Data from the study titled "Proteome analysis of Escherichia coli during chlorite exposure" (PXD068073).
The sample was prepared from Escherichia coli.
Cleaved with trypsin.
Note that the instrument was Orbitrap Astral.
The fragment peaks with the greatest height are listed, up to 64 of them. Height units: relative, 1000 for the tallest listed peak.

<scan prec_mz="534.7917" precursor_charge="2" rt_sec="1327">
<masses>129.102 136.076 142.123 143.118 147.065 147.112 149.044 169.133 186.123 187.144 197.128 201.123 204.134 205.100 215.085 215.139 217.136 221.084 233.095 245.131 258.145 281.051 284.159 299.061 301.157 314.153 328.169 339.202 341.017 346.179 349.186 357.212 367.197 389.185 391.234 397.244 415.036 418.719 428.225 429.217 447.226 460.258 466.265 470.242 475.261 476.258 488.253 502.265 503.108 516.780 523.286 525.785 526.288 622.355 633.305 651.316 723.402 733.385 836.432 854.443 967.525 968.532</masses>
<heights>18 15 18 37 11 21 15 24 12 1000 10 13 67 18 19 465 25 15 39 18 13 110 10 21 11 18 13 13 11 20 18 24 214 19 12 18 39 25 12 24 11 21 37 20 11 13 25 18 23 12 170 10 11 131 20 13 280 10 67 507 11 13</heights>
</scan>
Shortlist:
#1 TLMTVGVYGK | confident
Modified residues: none; Elemental formula: C48H81N11O14S; Calculated mass: 1067.5685 Da; Precursor mass error: +0.3 ppm; Intensity explained: 86%; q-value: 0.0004; Termini: one end was not made by the enzyme
Peaks accounted for:
147.112  y1 +K
204.134  y2 +G
367.197  y3 +Y
466.265  y4 +V
523.286  y5 +G
622.355  y6 +V
723.402  y7 +T
854.443  y8 +M
967.525  y9 +L
215.139  b2 +TL
346.179  b3 +M
447.226  b4 +T
129.102  y1-H2O
186.123  y2-H2O
349.186  y3-H2O
836.432  y8-H2O
418.719  y8-H2O++
475.261  y9-H2O++
197.128  b2-H2O
328.169  b3-H2O
429.217  b4-H2O
187.144  a2
525.785  precursor-H2O++
201.123  internal TV
205.100  internal MT-CO
215.085  internal MT-H2O
217.136  internal LM-CO
233.095  internal MT
245.131  internal LM
258.145  internal TVG
357.212  internal TVGV
389.185  internal MTVG
136.076  imm. Y
526.288  precursor-H2O++ M+1
968.532  y9 M+1